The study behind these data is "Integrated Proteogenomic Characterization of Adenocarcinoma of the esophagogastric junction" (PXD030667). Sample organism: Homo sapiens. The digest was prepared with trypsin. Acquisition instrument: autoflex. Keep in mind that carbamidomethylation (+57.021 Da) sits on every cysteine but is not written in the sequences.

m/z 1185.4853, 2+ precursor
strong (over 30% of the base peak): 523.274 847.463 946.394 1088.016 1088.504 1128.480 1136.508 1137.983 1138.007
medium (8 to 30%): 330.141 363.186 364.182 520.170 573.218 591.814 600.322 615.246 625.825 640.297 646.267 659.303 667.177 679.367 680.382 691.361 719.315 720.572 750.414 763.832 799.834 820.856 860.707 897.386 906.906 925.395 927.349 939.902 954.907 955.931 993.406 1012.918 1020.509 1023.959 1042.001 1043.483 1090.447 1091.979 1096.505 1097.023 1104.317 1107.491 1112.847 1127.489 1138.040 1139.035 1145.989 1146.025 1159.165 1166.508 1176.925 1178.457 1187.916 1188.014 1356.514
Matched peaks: 523.274 = y4, 679.367 = y5, 750.414 = y6, 847.463 = y7, 640.297 = y11^2, 946.394 = y16^2, 364.182 = b3, 1356.514 = b12, 897.386 = y16-H3PO4^2, 954.907 = y17-H3PO4^2, 993.406 = b9-H3PO4, 1090.447 = b10-H3PO4, 1136.508 = precursor-H3PO4^2
Sequence: YISDGVECS[+79.9663]PPAS[+79.9663]PARPNHR
Conf.: 0.90
Mods: phosphorylation on S9 and phosphorylation on S13
Calculated monoisotopic mass: 2368.9661 Da
Explained intensity: 27%
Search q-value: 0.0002
Source protein: MARVEL domain-containing protein 2 (MARVELD2, Q8N4S9)
Location: 108-127
Taxon: Homo sapiens
Neutral mass: 2368.956 Da
Residues the ladder does not order: Y1-S3, G5-S9, P10-A12, P17-R20